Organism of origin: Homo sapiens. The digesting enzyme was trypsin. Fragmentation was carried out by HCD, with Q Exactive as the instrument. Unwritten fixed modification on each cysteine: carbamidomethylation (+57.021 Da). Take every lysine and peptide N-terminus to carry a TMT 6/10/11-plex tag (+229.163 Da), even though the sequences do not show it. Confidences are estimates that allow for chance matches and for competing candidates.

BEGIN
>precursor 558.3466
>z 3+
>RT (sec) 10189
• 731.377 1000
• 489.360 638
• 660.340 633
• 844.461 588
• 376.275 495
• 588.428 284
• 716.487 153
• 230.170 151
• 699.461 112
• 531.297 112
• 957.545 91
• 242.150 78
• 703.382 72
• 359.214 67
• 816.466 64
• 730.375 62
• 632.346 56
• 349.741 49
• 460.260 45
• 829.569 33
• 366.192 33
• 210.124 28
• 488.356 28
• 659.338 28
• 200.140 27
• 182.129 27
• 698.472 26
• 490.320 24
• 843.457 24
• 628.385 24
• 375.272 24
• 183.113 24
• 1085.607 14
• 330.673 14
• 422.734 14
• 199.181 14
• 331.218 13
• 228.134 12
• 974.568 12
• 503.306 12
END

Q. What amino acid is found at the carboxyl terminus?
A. Lysine [K].

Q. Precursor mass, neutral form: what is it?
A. 1672.018 Da, obtained as 3 × (m/z − 1.00728).

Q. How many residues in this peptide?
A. 11 amino acid residues.

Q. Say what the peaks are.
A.
mz,ion
376.275,y1 +K
489.360,y2 +L
588.428,y3 +V
716.487,y4 +Q
829.569,y5 +L
359.214,b1 +E
460.260,b2 +T
531.297,b3 +A
660.340,b4 +E
731.377,b5 +A
844.461,b6 +L
957.545,b7 +L
1085.607,b8 +Q
698.472,y4-H2O
699.461,y4-NH3
331.218,a1
503.306,a3
632.346,a4
703.382,a5
816.466,a6
200.140,int. QV-CO
228.134,int. QV
242.150,int. LQ
230.170,tag ion

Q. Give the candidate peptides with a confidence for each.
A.
  ETAEALLQVLK (confidence 99%)

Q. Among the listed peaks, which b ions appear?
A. b1, b2, b3, b4, b5, b6, b7 and b8.

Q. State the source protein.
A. Methylenetetrahydrofolate reductase (NADPH) (MTHFR, P42898), residues 520 to 530.

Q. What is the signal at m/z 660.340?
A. The ion b4 accounts for m/z 660.340: the first 4 residues (ETAE), charge 1+.

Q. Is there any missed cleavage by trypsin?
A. No missed sites.